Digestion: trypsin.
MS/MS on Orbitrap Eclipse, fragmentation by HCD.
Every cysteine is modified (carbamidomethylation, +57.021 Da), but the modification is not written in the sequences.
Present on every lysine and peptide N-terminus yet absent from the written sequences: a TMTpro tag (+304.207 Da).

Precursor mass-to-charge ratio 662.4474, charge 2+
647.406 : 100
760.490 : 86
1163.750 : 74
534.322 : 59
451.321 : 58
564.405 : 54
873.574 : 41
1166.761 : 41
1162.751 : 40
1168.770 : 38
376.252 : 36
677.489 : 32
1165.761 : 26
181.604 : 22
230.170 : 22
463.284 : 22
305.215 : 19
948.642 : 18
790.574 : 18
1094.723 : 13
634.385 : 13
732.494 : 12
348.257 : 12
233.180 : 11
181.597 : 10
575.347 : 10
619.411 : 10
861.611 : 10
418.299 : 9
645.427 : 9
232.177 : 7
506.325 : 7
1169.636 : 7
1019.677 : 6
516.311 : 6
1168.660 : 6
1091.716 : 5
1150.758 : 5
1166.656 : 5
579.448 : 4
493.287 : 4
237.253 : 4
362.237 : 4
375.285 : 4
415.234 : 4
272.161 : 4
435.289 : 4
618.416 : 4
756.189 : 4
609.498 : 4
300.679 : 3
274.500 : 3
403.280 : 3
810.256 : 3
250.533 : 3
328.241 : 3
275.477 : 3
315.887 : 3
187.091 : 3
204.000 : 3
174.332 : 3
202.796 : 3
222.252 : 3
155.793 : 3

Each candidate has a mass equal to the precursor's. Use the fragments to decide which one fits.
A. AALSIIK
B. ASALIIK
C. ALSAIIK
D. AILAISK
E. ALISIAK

Choice B, ASALIIK. b and y ions matched: 8 for A, 12 for B, 8 for C, 4 for D and 4 for E.

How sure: 0.99
Identified fragments:
272.161,internal SAL
305.215,tag ion
348.257,a(1)
376.252,b(1)
435.289,a(2)
451.321,y(1)
463.284,b(2)
506.325,a(3)
516.311,b(3)-H2O
534.322,b(3)
564.405,y(2)
619.411,a(4)
647.406,b(4)
677.489,y(3)
732.494,a(5)
760.490,b(5)
790.574,y(4)
861.611,y(5)
873.574,b(6)
948.642,y(6)